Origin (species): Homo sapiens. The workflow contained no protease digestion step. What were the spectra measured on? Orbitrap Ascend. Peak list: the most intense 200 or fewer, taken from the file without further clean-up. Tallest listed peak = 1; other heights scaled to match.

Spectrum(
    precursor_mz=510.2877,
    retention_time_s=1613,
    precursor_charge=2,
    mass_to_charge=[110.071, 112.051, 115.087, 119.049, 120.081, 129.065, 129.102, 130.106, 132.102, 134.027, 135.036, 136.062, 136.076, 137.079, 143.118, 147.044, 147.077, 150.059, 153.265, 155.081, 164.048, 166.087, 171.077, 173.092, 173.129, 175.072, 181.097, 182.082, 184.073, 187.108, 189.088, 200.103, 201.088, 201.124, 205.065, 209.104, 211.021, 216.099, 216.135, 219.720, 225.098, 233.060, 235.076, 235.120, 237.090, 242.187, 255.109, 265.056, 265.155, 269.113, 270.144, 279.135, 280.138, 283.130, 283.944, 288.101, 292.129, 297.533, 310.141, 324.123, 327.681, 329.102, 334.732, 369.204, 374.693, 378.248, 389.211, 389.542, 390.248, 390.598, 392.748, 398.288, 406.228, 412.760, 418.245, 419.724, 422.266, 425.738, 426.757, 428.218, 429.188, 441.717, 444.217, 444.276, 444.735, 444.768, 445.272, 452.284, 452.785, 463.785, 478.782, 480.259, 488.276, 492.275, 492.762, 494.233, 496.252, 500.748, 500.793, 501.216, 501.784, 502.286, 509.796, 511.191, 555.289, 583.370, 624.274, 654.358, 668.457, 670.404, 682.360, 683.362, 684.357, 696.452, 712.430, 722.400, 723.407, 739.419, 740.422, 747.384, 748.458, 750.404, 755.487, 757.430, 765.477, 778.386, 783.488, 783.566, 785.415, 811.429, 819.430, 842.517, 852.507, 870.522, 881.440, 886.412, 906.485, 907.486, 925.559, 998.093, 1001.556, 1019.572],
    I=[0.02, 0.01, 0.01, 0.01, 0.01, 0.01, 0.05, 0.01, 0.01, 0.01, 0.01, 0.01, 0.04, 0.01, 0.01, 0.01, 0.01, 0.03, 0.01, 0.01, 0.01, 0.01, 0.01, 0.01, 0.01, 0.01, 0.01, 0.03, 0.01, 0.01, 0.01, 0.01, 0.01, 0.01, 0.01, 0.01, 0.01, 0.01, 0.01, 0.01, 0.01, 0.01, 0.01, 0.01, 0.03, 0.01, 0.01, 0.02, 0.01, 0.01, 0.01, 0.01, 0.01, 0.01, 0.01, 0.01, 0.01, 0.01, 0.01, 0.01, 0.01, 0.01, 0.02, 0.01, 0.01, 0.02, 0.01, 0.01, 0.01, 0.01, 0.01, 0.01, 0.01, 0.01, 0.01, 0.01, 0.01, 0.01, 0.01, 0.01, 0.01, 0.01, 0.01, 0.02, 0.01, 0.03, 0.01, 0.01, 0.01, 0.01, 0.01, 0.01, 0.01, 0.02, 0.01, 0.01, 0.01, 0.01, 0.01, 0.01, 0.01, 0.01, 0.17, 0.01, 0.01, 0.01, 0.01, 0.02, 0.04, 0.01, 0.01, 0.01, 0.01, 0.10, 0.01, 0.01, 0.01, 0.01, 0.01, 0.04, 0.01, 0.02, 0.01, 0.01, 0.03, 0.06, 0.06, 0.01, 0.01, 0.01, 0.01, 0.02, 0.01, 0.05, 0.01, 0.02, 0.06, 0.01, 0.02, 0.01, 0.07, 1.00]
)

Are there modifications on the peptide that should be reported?
No, none.

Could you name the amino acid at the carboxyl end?
Methionine, symbol M.

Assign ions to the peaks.
y1 +M at 150.06 | y2 +S at 237.09 | y3 +S at 324.12 | y5 +GI at 494.23 | y7 +RQ at 778.39 | y8 +K at 906.49 | b2 +LK at 242.19 | b3 +R at 398.29 | b5 +QG at 583.37 | b6 +I at 696.45 | b7 +S at 783.49 | b8 +S at 870.52 | y8-H2O(2+) at 444.74 | b7-H2O at 765.48 | b8-H2O at 852.51 | b8-H2O(2+) at 426.76 | a6 at 668.46 | a7 at 755.49 | a8 at 842.52 | prec at 1019.57 | y8 M+1 at 907.49

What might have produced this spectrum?
LKRQGISSM, probability 0.99

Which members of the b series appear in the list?
b2, b3, b5, b6, b7 and b8.

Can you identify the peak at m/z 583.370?
The peak at m/z 583.370 belongs to b5, i.e. the first 5 residues (LKRQG), charge 1+.

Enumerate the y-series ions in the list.
y1, y2, y3, y5, y7 and y8.

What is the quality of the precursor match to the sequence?
Error +1.5 ppm vs. calculated m/z 510.2870.